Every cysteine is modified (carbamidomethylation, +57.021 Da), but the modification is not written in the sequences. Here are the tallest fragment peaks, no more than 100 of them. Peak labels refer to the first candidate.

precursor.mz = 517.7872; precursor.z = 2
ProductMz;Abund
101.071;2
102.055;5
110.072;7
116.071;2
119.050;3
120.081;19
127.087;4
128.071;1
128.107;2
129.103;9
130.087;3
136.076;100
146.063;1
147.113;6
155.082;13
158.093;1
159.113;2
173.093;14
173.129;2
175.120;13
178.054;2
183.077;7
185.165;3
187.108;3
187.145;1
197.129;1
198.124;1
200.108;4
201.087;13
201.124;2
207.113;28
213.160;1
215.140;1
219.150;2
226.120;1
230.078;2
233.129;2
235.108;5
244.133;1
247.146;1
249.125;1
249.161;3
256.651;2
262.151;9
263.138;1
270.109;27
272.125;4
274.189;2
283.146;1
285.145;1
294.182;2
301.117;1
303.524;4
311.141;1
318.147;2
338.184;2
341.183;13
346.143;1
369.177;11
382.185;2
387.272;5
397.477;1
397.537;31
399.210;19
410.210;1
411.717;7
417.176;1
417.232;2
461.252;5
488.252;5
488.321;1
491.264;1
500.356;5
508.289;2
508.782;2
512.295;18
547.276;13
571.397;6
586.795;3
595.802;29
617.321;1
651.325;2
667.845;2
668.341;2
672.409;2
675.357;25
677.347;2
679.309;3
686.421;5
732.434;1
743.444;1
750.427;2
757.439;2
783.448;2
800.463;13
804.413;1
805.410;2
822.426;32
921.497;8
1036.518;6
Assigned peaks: 175.120 (y1) | 274.189 (y2) | 387.272 (y3) | 500.356 (y4) | 571.397 (y5) | 686.421 (y6) | 800.463 (y7) | 235.108 (b2) | 158.093 (y1-17) | 207.113 (a2) | 508.782 (parent-18^2) | 120.081 (immonium F)
Proposed peptides:
  SFNDAILVR, firm
Modified residues: none
Formula: C46H75N13O14
Precursor mass error: +4.1 ppm
Matched intensity: 16%
Cleavages seen: 7 of 8
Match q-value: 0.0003
From protein: Helix-turn-helix domain-containing protein (KB449_28090, A0ABT6TPR5)
Position in protein: 345-353

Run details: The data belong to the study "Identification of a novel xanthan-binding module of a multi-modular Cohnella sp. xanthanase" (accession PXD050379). Species: Cohnella sp. Conditions of this sample: strain: 56 VKM B-36720; genome: JAZDQE000000000; material: culture supernatant (secretome); extract: in-gel tryptic digest. Protein cleavage by trypsin. Tandem mass spectra were obtained on Q Exactive HF by means of HCD fragmentation.